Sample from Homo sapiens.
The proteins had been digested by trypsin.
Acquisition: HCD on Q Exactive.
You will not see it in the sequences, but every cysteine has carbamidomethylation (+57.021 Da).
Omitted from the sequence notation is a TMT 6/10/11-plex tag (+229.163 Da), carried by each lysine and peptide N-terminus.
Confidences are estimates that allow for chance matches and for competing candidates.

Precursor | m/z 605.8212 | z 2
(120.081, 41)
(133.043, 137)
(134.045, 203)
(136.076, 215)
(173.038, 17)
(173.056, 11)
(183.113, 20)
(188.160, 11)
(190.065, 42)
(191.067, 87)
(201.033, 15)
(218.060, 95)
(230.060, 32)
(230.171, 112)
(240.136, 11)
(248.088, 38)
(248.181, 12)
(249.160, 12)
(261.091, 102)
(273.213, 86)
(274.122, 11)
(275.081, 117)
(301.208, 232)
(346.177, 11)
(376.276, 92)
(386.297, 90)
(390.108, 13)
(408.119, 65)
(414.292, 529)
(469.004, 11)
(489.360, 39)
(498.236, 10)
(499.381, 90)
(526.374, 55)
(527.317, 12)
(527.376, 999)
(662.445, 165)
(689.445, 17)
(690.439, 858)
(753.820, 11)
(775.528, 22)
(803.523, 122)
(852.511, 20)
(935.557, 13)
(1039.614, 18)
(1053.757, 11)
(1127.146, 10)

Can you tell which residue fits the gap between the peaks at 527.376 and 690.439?
With a residue mass of 163.063, tyrosine (Y) matches the gap of 163.063.

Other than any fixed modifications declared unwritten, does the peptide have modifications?
None.

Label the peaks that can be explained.
y1 = 134.045, y2 = 191.067, y3 = 248.088, y4 = 408.119, b1 = 301.208, b2 = 414.292, b3 = 527.376, b4 = 690.439, b5 = 803.523, y2-18 = 173.056, y4-18 = 390.108, a1 = 273.213, a2 = 386.297, a3 = 499.381, a4 = 662.445, a5 = 775.528, internal-CG-28 = 190.065, internal-CG = 218.060, internal-LC = 274.122, internal-CGG = 275.081, imm. C(cam) = 133.043, imm. Y = 136.076, tag ion = 230.171

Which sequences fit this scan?
ALLYLCGGD
Posterior probability: 0.99
Alternatives: none found

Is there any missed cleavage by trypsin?
Zero missed sites.

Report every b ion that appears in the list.
b1, b2, b3, b4 and b5.

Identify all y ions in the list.
y1, y2, y3 and y4.